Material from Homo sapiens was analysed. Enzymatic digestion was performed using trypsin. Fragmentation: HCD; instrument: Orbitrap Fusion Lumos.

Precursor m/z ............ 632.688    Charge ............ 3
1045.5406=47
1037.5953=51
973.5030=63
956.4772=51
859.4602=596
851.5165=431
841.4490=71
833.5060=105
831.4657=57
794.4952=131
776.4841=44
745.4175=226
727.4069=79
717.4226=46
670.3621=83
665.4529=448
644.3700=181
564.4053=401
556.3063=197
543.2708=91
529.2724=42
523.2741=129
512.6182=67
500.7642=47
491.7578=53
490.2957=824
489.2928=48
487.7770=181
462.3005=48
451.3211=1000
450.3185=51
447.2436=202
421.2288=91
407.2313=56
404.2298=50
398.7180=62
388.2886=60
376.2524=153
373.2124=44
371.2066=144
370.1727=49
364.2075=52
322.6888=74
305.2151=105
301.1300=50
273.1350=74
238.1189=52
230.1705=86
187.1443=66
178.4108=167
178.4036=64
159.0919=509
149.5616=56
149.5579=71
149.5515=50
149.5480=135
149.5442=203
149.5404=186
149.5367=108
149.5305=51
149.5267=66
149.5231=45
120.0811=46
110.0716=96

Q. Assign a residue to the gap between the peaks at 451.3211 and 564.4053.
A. Between the peaks lies a gap of 113.0842, matching leucine or isoleucine (L/I), for which the residue mass is 113.0841.

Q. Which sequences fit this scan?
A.
#1 (+304.21)-ANPGTNWGETLK(+304.21), probability 0.99

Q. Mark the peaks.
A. immonium W at 159.0919 | int. NW-28 at 273.1350 | int. NW at 301.1300 | tag ion at 305.2151 | int. NPGT at 370.1727 | b1 at 376.2524 | y1 at 451.3211 | a2 at 462.3005 | b2 at 490.2957 | y2 at 564.4053 | b4 at 644.3700 | y3 at 665.4529 | a5 at 717.4226 | b5-18 at 727.4069 | b5 at 745.4175 | y4-18 at 776.4841 | y4 at 794.4952 | a6 at 831.4657 | y5-18 at 833.5060 | b6-18 at 841.4490 | y5 at 851.5165 | b6 at 859.4602 | y6 at 1037.5953 | b7 at 1045.5406